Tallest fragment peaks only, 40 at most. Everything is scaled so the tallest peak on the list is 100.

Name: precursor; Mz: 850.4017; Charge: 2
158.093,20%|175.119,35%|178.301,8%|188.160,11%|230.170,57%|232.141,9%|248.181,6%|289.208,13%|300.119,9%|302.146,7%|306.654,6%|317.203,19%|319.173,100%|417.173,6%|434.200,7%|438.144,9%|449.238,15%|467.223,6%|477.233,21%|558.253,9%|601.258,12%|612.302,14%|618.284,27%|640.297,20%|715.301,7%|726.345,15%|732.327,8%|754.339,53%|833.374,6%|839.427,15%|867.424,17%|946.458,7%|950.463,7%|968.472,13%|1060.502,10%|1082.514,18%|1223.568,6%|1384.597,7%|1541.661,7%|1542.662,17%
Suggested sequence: [TMT6plex]-SC[Carbamidomethyl]YNLTNPSDSGR, probability 99%
Theoretical neutral mass: 1698.7834 Da; Backbone bonds with an ion: 11 of 12; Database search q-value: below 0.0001; From protein: Tetratricopeptide repeat protein 7B (Ttc7b, E9Q6P5); Location: 615-627; Species: Mus musculus; Measured neutral mass: 1698.789 Da; Order not fixed by the main ion series: P8-S9
Peak labels: 158.093 y1-NH3, 175.119 y1, 230.170 tag ion, 232.141 y2, 289.208 a1, 300.119 int PSD, 302.146 y3-NH3, 317.203 b1, 319.173 y3, 417.173 y4-NH3, 434.200 y4, 438.144 int C[Carbamidomethyl]YN, 449.238 a2, 477.233 b2, 601.258 y6-NH3, 612.302 a3, 618.284 y6, 640.297 b3, 715.301 y7-NH3, 726.345 a4, 732.327 y7, 754.339 b4, 833.374 y8, 839.427 a5, 867.424 b5, 946.458 y9, 950.463 b6-H2O, 968.472 b6, 1060.502 y10, 1082.514 b7, 1223.568 y11

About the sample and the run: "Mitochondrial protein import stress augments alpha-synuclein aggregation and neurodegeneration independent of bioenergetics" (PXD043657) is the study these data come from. Species sampled: Mus musculus. Conditions of this sample: material: spinal cord, Triton X-100 insoluble fraction; extract: 0.5% Triton X-100 insoluble fraction. Protease: trypsin. Instrument = Orbitrap Fusion Lumos.